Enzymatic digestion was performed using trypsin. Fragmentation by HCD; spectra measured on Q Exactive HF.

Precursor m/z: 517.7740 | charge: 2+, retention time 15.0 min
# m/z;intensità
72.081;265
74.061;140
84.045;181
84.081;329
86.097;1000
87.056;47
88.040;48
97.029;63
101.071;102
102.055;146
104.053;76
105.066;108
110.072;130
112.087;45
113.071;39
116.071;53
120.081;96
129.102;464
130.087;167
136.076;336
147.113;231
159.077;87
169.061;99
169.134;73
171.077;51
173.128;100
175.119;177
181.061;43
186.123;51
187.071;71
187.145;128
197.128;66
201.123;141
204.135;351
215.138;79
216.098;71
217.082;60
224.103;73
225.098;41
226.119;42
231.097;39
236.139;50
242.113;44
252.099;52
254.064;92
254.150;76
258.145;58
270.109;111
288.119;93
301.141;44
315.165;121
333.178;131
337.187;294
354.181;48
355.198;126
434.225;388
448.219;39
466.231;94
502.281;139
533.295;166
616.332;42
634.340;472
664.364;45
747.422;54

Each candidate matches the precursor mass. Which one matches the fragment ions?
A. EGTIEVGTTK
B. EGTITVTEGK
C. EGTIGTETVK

Candidate B. Matched b and y ions: 5 for A, 9 for B and 5 for C.

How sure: 99%
Matched peaks:
- y1, 147.113
- y2, 204.135
- y3, 333.178
- y4, 434.225
- y5, 533.295
- y6, 634.340
- y7, 747.422
- b2, 187.071
- b3, 288.119
- y1-H2O, 129.102
- y1-NH3, 130.087
- y2-H2O, 186.123
- y3-H2O, 315.165
- y5-H2O^2, 258.145
- y6-H2O, 616.332
- b2-H2O, 169.061
- b3-H2O, 270.109
- a1, 102.055
- a2, 159.077
- int TV-CO, 173.128
- int TI-CO, 187.145
- int TI-H2O, 197.128
- int TV, 201.123
- int TI, 215.138
- int TE, 231.097
- immonium V, 72.081
- immonium T, 74.061
- immonium E-H2O, 84.045
- immonium K-NH3, 84.081
- immonium L/I, 86.097